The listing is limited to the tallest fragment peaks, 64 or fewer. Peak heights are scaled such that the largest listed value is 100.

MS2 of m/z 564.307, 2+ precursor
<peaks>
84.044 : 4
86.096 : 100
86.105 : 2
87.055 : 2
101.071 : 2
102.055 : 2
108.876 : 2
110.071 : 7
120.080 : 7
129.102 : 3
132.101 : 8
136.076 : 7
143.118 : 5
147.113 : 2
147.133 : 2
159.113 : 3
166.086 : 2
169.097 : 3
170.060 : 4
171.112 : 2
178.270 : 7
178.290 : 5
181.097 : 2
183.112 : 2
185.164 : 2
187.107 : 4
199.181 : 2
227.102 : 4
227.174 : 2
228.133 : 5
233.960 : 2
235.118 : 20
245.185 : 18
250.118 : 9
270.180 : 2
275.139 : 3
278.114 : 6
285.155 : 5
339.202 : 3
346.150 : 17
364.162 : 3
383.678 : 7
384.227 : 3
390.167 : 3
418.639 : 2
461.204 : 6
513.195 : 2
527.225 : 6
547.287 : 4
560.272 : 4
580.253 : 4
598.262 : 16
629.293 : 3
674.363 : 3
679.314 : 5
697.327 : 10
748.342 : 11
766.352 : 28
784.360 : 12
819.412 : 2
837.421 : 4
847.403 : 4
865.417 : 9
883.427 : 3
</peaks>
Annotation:
  86.096 immonium L/I
  766.352 b7-H2O
  235.118 b2
  245.185 y2
  346.150 b3-H2O
  598.262 b5
  784.360 b7
  697.327 b6
  865.417 b8-H2O
  132.101 y1
  136.076 immonium Y
  110.071 immonium H
  383.678 b7-H2O++
  527.225 b4
  461.204 internal PEYA
  143.118 internal AV-CO
  679.314 b6-H2O
  560.272 internal PEYAV
  84.044 immonium E-H2O
  580.253 b5-H2O
  187.107 internal VS
  227.102 internal PE
  390.167 internal PEY
  159.113 internal VS-CO
  169.097 internal VS-H2O
  883.427 b8
  364.162 b3
  102.055 immonium E
  227.174 y2-H2O
  171.112 internal AV
Candidate: HPEYAVSVLL
Assignment confidence: confident
Modified residues: none
Intensity explained: 73%
Bonds covered: 8 of 9
Stretches of unproven order: H1-P2

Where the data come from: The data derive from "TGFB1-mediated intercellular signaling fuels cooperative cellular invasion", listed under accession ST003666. The sample was prepared from Homo sapiens. Experimental condition: material: conditioned medium; strain: leader subpopulation. The digest was prepared with trypsin. Spectra were acquired by HCD fragmentation; the instrument was Thermo Orbitrap Fusion Lumos Tribrid.